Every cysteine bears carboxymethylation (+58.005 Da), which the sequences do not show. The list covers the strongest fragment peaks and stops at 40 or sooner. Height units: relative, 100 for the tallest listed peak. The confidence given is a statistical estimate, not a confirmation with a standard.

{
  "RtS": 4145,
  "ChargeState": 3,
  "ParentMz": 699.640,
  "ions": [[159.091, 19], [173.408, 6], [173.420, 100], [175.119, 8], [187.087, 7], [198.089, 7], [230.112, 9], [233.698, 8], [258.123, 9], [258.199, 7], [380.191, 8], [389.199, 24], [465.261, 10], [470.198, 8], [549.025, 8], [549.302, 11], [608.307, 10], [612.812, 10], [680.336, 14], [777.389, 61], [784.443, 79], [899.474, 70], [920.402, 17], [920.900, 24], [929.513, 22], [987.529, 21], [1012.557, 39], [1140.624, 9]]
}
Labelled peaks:
y1 +R 175.12
y6 680.34
y7 +P 777.39
y7++ 389.20
y9 +PL 987.53
y16++ 920.40
b2 +AW 258.12
y7-H2O++ 380.19
imm W 159.09
y16++ 13C 920.90
Suggested sequence: AWGSECEKCPLPGTEAFR, 90%
Modified residues: only the fixed ones
Theoretical neutral mass: 2095.8979 Da
Matched intensity: 33%
Cleavages seen: 5 of 17
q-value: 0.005
Protein: Latent-transforming growth factor beta-binding protein 2 (LTBP2, Q14767)
Likely also present: GTTQIDPNWVIR (2+, m/z 700.37): y6 784.44, y7 899.47, y8 1012.56, y9 1140.62

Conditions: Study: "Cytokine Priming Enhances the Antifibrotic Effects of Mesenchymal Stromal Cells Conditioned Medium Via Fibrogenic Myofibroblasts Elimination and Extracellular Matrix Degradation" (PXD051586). Species of origin: Homo sapiens. The sample: strain: adipose-derived mesenchymal stromal cells; material: conditioned medium; treatment: none (resting); extract: proteins retained on 3 kDa filter. Digest: trypsin. The instrument in this experiment was Orbitrap Fusion.